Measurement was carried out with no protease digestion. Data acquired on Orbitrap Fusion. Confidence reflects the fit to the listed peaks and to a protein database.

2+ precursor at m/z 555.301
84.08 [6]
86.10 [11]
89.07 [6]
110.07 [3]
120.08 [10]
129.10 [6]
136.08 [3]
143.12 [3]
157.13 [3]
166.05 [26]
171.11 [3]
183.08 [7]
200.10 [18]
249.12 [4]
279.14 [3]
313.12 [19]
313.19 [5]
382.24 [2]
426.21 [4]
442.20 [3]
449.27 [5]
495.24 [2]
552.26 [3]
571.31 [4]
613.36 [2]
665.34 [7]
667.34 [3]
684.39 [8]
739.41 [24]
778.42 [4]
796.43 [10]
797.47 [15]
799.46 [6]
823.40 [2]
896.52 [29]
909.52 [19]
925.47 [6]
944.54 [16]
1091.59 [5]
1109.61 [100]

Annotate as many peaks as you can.
m/z 84.08: K-NH3 immonium
m/z 86.10: L/I immonium
m/z 120.08: F immonium
m/z 157.13: a2
m/z 166.05: y1
m/z 249.12: y2-CH4SO
m/z 313.12: y2
m/z 426.21: y3
m/z 571.31: b5
m/z 684.39: b6
m/z 797.47: b7
m/z 925.47: y7
m/z 944.54: b8

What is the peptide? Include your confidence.
ALKEELLFM[Oxidation]
Probability correct: 0.99
Other possibilities: nothing close

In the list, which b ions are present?
b5, b6, b7 and b8.